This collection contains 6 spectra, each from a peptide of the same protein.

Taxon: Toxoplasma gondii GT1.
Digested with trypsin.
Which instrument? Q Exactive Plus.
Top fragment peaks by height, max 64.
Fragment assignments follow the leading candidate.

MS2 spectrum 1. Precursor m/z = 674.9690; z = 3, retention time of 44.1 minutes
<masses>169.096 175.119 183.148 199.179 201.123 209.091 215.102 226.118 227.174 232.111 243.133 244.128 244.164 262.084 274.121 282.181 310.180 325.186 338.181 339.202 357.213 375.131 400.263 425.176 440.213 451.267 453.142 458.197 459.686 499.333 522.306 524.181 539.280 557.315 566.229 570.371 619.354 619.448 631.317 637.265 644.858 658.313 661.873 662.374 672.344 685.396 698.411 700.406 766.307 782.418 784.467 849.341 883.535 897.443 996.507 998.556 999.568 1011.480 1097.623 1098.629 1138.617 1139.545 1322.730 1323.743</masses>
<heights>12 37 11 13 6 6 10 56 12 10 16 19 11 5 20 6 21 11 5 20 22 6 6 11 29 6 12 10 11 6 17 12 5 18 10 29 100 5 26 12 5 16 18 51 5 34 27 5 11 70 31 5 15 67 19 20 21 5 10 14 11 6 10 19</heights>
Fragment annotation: 175.119 [y1+], 338.181 [y2+], 451.267 [y3+], 522.306 [y4+], 619.354 [y5+], 310.180 [y5++], 782.418 [y6+], 897.443 [y7+], 996.507 [y8+], 274.121 [b2+], 566.229 [b4+], 637.265 [b5+], 766.307 [b6+], 849.341 [b7-H2O+], 282.181 [int. PAL], 375.131 [int. C[+57.0215]VD], 453.142 [int. C[+57.0215]YE], 524.181 [int. C[+57.0215]YEA]
Peptide: IC[+57.0215]YEAETC[+57.0215]VDYPALYR
Confidence: 99%
Probable co-eluting peptide: DKIIEVPQVDVVDAVRPK (3+), giving 244.128 [b2+], 244.164 [y2+], 357.213 [b3+], 400.263 [y3+], 499.333 [y4+], 570.371 [y5+], 685.396 [y6+], 698.411 [b6+], 784.467 [y7+], 883.535 [y8+], 998.556 [y9+], 1097.623 [y10+]

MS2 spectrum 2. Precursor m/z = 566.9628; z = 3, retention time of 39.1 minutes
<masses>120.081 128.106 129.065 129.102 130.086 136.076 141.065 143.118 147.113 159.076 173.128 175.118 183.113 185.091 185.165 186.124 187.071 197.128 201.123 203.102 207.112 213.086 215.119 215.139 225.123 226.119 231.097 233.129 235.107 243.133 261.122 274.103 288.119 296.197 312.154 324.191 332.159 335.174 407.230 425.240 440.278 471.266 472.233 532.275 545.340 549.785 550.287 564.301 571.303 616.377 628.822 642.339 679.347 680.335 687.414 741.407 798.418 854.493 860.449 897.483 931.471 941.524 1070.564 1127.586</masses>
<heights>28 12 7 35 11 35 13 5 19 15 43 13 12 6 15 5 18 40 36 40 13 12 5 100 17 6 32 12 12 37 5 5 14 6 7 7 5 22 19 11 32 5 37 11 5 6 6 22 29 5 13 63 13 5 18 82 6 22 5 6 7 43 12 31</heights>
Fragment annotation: 147.113 [y1+], 335.174 [y3+], 472.233 [y4+], 571.303 [y5+], 642.339 [y6+], 741.407 [y7+], 854.493 [y8+], 941.524 [y9+], 471.266 [y9++], 1070.564 [y10+], 1127.586 [y11+], 564.301 [y11++], 628.822 [y12++], 679.347 [y13++], 243.133 [b2+], 129.102 [y1-H2O+], 130.086 [y1-NH3+], 225.123 [b2-H2O+], 324.191 [b3-H2O+], 425.240 [b4-H2O+], 215.139 [a2+], 159.076 [int. EG-CO], 173.128 [int. VT-CO], 183.113 [int. VT-H2O], 187.071 [int. EG], 201.123 [int. VT], 203.102 [int. TE-CO], 213.086 [int. TE-H2O], 231.097 [int. TE], 274.103 [int. GES], 288.119 [int. TEG]
Peptide: ELVTEGESIVAVHGMK
Confidence: 99%

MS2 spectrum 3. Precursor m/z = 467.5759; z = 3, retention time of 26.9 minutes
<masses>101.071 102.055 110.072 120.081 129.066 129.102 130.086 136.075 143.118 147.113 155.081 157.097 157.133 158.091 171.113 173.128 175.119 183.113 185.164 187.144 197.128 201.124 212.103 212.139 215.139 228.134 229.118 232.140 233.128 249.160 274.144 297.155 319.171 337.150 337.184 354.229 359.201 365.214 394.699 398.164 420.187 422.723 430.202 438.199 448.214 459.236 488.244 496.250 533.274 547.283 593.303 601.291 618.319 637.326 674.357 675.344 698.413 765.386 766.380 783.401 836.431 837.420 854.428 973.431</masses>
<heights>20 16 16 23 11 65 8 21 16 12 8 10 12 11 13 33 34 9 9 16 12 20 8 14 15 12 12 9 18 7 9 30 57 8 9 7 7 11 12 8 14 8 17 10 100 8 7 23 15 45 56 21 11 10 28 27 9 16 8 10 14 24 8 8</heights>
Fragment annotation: 175.119 [y1+], 232.140 [y2+], 319.171 [y3+], 448.214 [y4+], 547.283 [y5+], 274.144 [y5++], 618.319 [y6+], 675.344 [y7+], 783.401 [b8+], 854.428 [b9+], 158.091 [y1-NH3+], 430.202 [y4-H2O+], 601.291 [y6-NH3+], 337.150 [b3-NH3+], 438.199 [b4-NH3+], 637.326 [b6-H2O+], 765.386 [b8-H2O+], 766.380 [b8-NH3+], 836.431 [b9-H2O+], 101.071 [a1+], 129.066 [int. AG], 143.118 [int. AV-CO], 171.113 [int. AV], 173.128 [int. LS-CO], 183.113 [int. LS-H2O], 187.144 [int. TL-CO], 197.128 [int. TL-H2O], 201.124 [int. LS], 215.139 [int. TL], 228.134 [int. GAV], 229.118 [int. VE], 102.055 [E immonium]
Peptide: QPQTLSAGAVESGR
Confidence: 99%

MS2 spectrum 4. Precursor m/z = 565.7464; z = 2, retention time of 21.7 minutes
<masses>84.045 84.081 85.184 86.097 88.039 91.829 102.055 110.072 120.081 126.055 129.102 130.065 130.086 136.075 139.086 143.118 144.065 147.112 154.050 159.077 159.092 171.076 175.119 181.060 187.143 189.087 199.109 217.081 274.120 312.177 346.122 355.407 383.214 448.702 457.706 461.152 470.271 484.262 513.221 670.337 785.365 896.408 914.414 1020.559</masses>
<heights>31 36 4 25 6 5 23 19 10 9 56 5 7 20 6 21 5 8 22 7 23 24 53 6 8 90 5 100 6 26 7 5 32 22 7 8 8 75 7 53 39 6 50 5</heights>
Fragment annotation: 175.119 [y1+], 312.177 [y2+], 383.214 [y3+], 484.262 [y4+], 670.337 [y5+], 785.365 [y6+], 914.414 [y7+], 457.706 [y7++], 217.081 [b2+], 346.122 [b3+], 461.152 [b4+], 896.408 [y7-H2O+], 448.702 [y7-H2O++], 513.221 [y8-H2O++], 189.087 [a2+], 84.045 [E-H2O immonium], 88.039 [D immonium], 102.055 [E immonium], 110.072 [H immonium], 159.092 [W immonium]
Peptide: SEEDWTAHR
Confidence: 99%

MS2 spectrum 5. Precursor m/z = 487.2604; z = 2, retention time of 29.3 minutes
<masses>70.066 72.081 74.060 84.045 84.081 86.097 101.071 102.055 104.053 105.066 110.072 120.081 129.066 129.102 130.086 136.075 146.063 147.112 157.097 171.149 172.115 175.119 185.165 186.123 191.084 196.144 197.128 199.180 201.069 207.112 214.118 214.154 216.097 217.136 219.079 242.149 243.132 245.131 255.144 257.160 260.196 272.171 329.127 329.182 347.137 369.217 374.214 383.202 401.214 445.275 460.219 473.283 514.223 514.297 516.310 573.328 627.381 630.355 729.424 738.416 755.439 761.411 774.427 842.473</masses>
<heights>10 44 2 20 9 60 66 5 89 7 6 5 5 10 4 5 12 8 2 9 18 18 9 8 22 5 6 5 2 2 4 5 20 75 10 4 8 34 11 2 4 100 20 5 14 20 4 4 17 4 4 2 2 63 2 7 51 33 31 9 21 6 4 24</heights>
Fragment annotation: 175.119 [y1+], 272.171 [y2+], 401.214 [y3+], 514.297 [y4+], 627.381 [y5+], 755.439 [y6+], 842.473 [y7+], 219.079 [b2+], 347.137 [b3+], 460.219 [b4+], 255.144 [y2-NH3+], 383.202 [y3-H2O+], 738.416 [y6-NH3+], 369.217 [y6-H2O++], 201.069 [b2-H2O+], 329.127 [b3-H2O+], 191.084 [a2+], 214.154 [int. QI-CO], 216.097 [int. SQ], 242.149 [int. QI], 243.132 [int. LE], 329.182 [int. SQI], 70.066 [P immonium], 84.045 [E-H2O immonium], 86.097 [L/I immonium], 101.071 [Q immonium], 102.055 [E immonium], 104.053 [M immonium]
Peptide: MSQILEPR
Confidence: 99%
Probable co-eluting peptide: MLVGGAGQIK (2+), giving 147.112 [y1+], 245.131 [b2+], 260.196 [y2+], 445.275 [y4+], 516.310 [y5+], 630.355 [y7+], 729.424 [y8+]

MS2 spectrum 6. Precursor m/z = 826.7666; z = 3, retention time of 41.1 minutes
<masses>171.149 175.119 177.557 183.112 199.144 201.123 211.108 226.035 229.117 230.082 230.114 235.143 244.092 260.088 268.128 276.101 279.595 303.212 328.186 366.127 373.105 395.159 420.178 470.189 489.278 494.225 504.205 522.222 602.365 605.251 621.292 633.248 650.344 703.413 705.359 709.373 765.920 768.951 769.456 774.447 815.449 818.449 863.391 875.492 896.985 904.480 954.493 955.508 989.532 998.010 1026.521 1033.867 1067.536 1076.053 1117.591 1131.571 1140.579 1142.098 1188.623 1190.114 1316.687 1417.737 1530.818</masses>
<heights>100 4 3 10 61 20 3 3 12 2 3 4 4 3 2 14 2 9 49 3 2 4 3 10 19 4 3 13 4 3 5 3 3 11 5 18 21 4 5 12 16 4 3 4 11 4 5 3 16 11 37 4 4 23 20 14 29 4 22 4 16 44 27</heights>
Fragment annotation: 303.212 [y2+], 489.278 [y4+], 602.365 [y5+], 703.413 [y6+], 774.447 [y7+], 875.492 [y8+], 989.532 [y9+], 1117.591 [y10+], 1188.623 [y11+], 1316.687 [y12+], 1417.737 [y13+], 709.373 [y13++], 1530.818 [y14+], 765.920 [y14++], 815.449 [y15++], 896.985 [y16++], 954.493 [y17++], 998.010 [y18++], 1026.521 [y19++], 1076.053 [y20++], 1140.579 [y21++], 1190.114 [y22++], 199.144 [b2+], 328.186 [b3+], 650.344 [y12-NH3++], 1067.536 [y20-NH3++], 1131.571 [y21-H2O++], 171.149 [a2+], 201.123 [int. VE-CO], 211.108 [int. VE-H2O], 229.117 [int. VE], 230.114 [int. TQ], 260.088 [int. GSD], 366.127 [int. SDY]
Peptide: VVEVGSDYVITQAQNTATIGERK
Confidence: 99%

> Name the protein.
Pyruvate kinase (TGGT1_256760, A0A125YPV3).

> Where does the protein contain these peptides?
QPQTLSAGAVESGR (5-18), MSQILEPR (41-48), SEEDWTAHR (49-57), VVEVGSDYVITQAQNTATIGERK (189-211), ICYEAETCVDYPALYR (386-401), ELVTEGESIVAVHGMK (500-515).

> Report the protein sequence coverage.
That is 86 of 531 residues, so 16%.